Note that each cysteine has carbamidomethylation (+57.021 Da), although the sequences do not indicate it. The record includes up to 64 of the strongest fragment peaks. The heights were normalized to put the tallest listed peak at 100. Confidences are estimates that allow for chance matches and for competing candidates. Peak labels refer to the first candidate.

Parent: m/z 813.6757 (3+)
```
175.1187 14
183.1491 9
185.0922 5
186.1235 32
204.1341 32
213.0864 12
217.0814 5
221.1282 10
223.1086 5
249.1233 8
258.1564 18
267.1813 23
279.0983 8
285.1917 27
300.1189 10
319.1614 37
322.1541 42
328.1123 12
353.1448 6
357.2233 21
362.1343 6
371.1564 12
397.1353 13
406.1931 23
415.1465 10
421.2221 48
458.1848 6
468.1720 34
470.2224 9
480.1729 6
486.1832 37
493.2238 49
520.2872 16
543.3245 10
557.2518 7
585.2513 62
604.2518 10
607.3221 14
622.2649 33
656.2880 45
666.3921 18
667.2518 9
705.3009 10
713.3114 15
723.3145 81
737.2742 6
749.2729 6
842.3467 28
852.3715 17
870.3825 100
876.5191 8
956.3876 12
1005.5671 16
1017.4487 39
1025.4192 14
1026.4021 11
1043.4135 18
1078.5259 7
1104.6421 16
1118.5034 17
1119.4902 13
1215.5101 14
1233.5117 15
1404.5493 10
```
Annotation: y2 +GK 204.1341; y3 +N[+0.9840] 319.1614; y4 +S 406.1931; y5 +S 493.2238; y6 +E 622.2649; y7 +T 723.3145; y8 +F 870.3825; y9 +F 1017.4487; y10 +T 1118.5034; y11 +D 1233.5117; b2 +DP 213.0864; b3 +D 328.1123; b4 +S 415.1465; b5 +A 486.1832; b6 +V 585.2513; b7 +A 656.2880; b8 +G 713.3114; b9 +E 842.3467; b11 +GG 956.3876; b12 +S 1043.4135; y2-H2O 186.1235; y6-H2O 604.2518; y7-H2O 705.3009; y8-H2O 852.3715; y11-H2O 1215.5101; b4-H2O 397.1353; b5-H2O 468.1720; b12-H2O 1025.4192; b15-H2O 1404.5493; a2 185.0922; a3 300.1189; a5 458.1848; a6 557.2518; int. DT 217.0814; int. TF-CO 221.1282; int. TF 249.1233; int. YD 279.0983; int. PDSA 371.1564; int. PDSAV 470.2224
Top candidate: DPDSAVAGEGGSYDTFFTESSN[+0.9840]GK
Certainty: 99%
Modifications: deamidation on N22 | Formula: C103H147N25O44 | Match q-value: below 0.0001 | Source protein: Tubulin alpha chain (SMACR_04628, A0A8S9A4Y9) | Protein's organism: Sordaria macrospora | Order taken from the database: D1-P2, G23-K24

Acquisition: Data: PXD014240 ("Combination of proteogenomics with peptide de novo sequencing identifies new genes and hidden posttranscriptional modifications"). Sample from Sordaria macrospora. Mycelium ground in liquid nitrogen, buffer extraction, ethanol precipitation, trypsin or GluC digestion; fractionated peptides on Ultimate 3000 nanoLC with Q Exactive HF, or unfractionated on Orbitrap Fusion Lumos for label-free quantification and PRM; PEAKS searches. The proteins underwent trypsin digestion.